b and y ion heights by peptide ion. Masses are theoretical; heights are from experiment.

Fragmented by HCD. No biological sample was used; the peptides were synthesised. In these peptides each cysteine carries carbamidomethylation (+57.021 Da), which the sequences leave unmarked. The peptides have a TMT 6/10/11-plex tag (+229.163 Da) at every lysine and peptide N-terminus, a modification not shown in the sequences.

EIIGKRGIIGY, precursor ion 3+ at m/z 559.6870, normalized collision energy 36
182.081 50 y(1)+
239.103 53 y(2)+
352.187 11 y(3)+
359.213 58 b(1)+
472.297 75 b(2)+
500.334 44 b(5)++
546.840 17 y(8)++
578.384 25 b(6)++
585.381 47 b(3)+
603.382 28 y(9)++
606.895 8 b(7)++
659.924 100 y(10)++
663.437 17 b(8)++
719.979 6 b(9)++
748.490 11 b(10)++
1092.673 14 y(8)+
1205.757 11 y(9)+

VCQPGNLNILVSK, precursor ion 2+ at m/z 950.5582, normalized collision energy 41
329.239 95 b(1)+
376.276 50 y(1)+
463.308 72 y(2)+
489.269 100 b(2)+
562.376 41 y(3)+
617.328 86 b(3)+
675.460 35 y(4)+
771.402 14 b(5)+
788.544 9 y(5)+
885.445 40 b(6)+
902.587 9 y(6)+
998.529 13 b(7)+
1112.572 37 b(8)+
1225.656 14 b(9)+
1283.788 11 y(10)+

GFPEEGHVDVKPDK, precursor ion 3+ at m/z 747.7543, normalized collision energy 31
287.192 6 b(1)+
376.276 45 y(1)+
434.260 28 b(2)+
473.310 13 y(4)++
492.243 17 b(7)++
522.845 100 y(5)++
580.358 12 y(6)++
588.355 71 y(3)+
599.291 20 b(9)++
629.892 13 y(7)++
648.825 11 b(10)++
660.355 10 b(4)+
726.932 21 y(9)++
789.398 16 b(5)+
791.454 15 y(10)++
827.454 83 b(11)++
846.419 18 b(6)+
904.501 53 y(12)++
933.494 49 b(13)++
945.613 18 y(4)+
983.478 14 b(7)+
1159.709 19 y(6)+
1197.574 58 b(9)+
1258.777 7 y(7)+

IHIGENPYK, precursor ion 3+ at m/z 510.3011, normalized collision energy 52
240.660 18 b(2)++
297.202 2 b(3)++
318.700 2 y(3)++
325.713 6 b(4)++
343.254 100 b(1)+
376.276 47 y(1)+
390.234 1 b(5)++
480.313 68 b(2)+
539.339 23 y(2)+
593.397 2 b(3)+
636.392 8 y(3)+
650.419 2 b(4)+

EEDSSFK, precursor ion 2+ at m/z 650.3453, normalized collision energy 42
359.213 47 b(1)+
376.276 61 y(1)+
488.255 29 b(2)+
523.344 26 y(2)+
603.282 100 b(3)+
610.376 17 y(3)+
690.314 22 b(4)+
697.408 58 y(4)+
777.346 29 b(5)+
812.435 11 y(5)+
924.415 12 b(6)+
941.478 21 y(6)+

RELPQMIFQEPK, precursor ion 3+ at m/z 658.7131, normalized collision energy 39
237.168 9 y(2)++
258.161 3 b(2)++
314.703 3 b(3)++
363.229 7 b(4)++
376.276 26 y(1)+
386.271 3 b(1)+
427.258 52 b(5)++
473.328 100 y(2)+
492.779 47 b(6)++
515.314 4 b(2)+
549.321 27 b(7)++
602.371 12 y(3)+
622.855 11 b(8)++
628.398 5 b(3)+
686.884 9 b(9)++
725.451 1 b(4)+
730.430 10 y(4)+
751.405 4 b(10)++
853.509 12 b(5)+
877.498 13 y(5)+
984.550 12 b(6)+
990.582 2 y(6)+
1097.634 4 b(7)+
1244.702 2 b(8)+

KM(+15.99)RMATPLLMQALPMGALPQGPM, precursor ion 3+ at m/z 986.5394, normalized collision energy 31
247.111 32 y(2)+
304.133 24 y(3)+
432.191 4 y(4)+
529.244 100 y(5)+
642.328 6 y(6)+
702.417 4 b(8)++
758.959 3 b(9)++
824.479 5 b(10)++
888.509 11 b(11)++
924.027 37 b(12)++
980.569 54 b(13)++
998.480 6 y(10)+
1094.616 7 b(15)++
1123.126 8 b(16)++
1158.645 33 b(17)++
1215.187 38 b(18)++
1327.743 3 b(20)++

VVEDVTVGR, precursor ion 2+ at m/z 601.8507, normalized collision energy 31
175.119 22 y(1)+
329.239 28 b(1)+
428.307 11 b(2)+
531.325 94 y(5)+
557.350 17 b(3)+
646.352 17 y(6)+
672.377 100 b(4)+
771.445 22 b(5)+
775.394 17 y(7)+
872.493 33 b(6)+
874.463 50 y(8)+
971.561 11 b(7)+
1028.583 22 b(8)+

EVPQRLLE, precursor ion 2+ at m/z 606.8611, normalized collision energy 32
148.060 4 y(1)+
261.145 14 y(2)+
359.213 59 b(1)+
420.250 68 b(5)++
458.281 100 b(2)+
476.793 27 b(6)++
530.330 7 y(4)+
533.335 96 b(7)++
555.334 4 b(3)+
683.393 19 b(4)+
755.441 85 y(6)+
854.509 63 y(7)+

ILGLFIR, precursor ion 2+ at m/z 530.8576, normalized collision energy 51
175.119 67 y(1)+
288.203 8 y(2)+
343.254 42 b(1)+
435.271 4 y(3)+
456.338 28 b(2)+
513.360 100 b(3)+
548.355 2 y(4)+
605.377 5 y(5)+
626.444 26 b(4)+
718.461 7 y(6)+
773.512 2 b(5)+

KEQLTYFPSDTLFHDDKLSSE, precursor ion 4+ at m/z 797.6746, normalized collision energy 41
148.060 4 y(1)+
294.218 5 b(1)++
322.124 2 y(3)+
358.739 17 b(2)++
422.768 32 b(3)++
454.250 5 y(6)++
479.310 23 b(4)++
529.834 69 b(5)++
580.293 13 y(8)++
587.428 7 b(1)+
611.366 100 b(6)++
684.900 78 b(7)++
716.471 4 b(2)+
733.426 4 b(8)++
776.942 4 b(9)++
792.466 22 y(5)+
834.456 32 b(10)++
844.529 7 b(3)+
884.980 8 b(11)++
907.493 20 y(6)+
957.613 8 b(4)+
1022.520 25 y(7)+
1058.661 7 b(5)+
1159.579 14 y(8)+
1221.724 12 b(6)+
1306.648 6 y(9)+
1368.793 12 b(7)+

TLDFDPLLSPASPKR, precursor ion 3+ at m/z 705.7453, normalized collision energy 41
175.119 15 y(1)+
315.218 4 y(3)++
331.218 25 b(1)+
358.734 2 y(4)++
394.253 1 y(5)++
442.779 19 y(6)++
444.302 14 b(2)+
486.295 11 y(7)++
542.837 7 y(8)++
559.329 64 b(3)+
599.379 3 y(9)++
629.430 7 y(3)+
647.906 41 y(10)++
705.419 3 y(11)++
706.397 21 b(4)+
716.462 4 y(4)+
778.954 2 y(12)++
787.499 4 y(5)+
821.424 100 b(5)+
884.552 29 y(6)+
918.477 6 b(6)+
971.584 22 y(7)+
1031.561 9 b(7)+
1084.668 12 y(8)+
1144.645 1 b(8)+
1197.752 3 y(9)+
1294.804 9 y(10)+

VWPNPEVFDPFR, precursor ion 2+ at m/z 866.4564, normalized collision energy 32
175.119 9 y(1)+
329.239 38 b(1)+
419.240 100 y(3)+
515.318 32 b(2)+
534.267 1 y(4)+
681.336 1 y(5)+
702.341 2 y(11)++
726.414 10 b(4)+
780.404 3 y(6)+
952.509 4 b(6)+
1006.499 6 y(8)+
1051.577 3 b(7)+
1120.542 2 y(9)+
1198.646 2 b(8)+
1217.595 22 y(10)+
1313.673 25 b(9)+
1403.674 10 y(11)+

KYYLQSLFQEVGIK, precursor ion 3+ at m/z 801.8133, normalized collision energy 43
294.218 9 b(1)++
375.749 24 b(2)++
376.276 75 y(1)+
457.281 61 b(3)++
489.360 18 y(2)+
513.823 46 b(4)++
546.381 73 y(3)+
577.852 100 b(5)++
587.428 17 b(1)+
621.368 80 b(6)++
645.450 29 y(4)+
677.910 17 b(7)++
750.491 8 b(2)+
751.445 7 b(8)++
774.492 13 y(5)+
815.474 3 b(9)++
879.995 1 b(10)++
902.551 6 y(6)+
913.555 11 b(3)+
1026.639 8 b(4)+
1049.619 5 y(7)+
1154.697 7 b(5)+
1241.729 4 b(6)+
1354.813 1 b(7)+